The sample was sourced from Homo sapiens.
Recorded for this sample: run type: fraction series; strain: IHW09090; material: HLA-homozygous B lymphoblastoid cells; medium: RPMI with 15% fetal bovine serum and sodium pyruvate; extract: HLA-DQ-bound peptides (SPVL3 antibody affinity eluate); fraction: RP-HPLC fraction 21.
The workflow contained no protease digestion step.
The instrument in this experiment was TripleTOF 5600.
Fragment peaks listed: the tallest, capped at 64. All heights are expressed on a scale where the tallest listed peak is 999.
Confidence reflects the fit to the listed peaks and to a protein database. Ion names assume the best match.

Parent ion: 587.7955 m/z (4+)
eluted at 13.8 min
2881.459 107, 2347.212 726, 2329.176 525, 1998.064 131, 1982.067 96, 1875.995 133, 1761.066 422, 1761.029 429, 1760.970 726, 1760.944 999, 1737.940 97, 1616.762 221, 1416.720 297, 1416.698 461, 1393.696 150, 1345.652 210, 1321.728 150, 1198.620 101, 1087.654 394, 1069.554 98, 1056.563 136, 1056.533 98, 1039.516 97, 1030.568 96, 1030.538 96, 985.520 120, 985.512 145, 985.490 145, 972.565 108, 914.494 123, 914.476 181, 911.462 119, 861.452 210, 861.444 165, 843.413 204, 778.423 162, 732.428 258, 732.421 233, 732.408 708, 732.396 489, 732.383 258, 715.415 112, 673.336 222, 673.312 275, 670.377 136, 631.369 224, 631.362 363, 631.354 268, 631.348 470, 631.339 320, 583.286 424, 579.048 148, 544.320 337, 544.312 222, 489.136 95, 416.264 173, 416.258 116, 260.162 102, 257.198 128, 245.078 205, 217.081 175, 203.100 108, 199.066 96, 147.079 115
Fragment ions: 147.079 -> y1; 217.081 -> a2; 245.078 -> b2; 260.162 -> y2; 416.264 -> y3; 544.320 -> y4; 583.286 -> precursor-H2O++++; 631.354 -> y5; 673.336 -> b14++; 732.396 -> y6; 843.413 -> b8; 861.444 -> y7; 914.476 -> b9; 985.490 -> b10; 985.512 -> y9-H2O; 1056.533 -> y10-H2O; 1198.620 -> y12-H2O; 1345.652 -> b14; 1416.698 -> b15; 1616.762 -> b17
Ranked matches:
1) DEAEKAKAAAM(ox)AAAAAETSQRIQ (confidence 99%)
Monoisotopic mass: 2347.1438 Da
Share of listed intensity explained: 29%
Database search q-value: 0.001
Organism: Homo sapiens
Observed mass: 2347.153 Da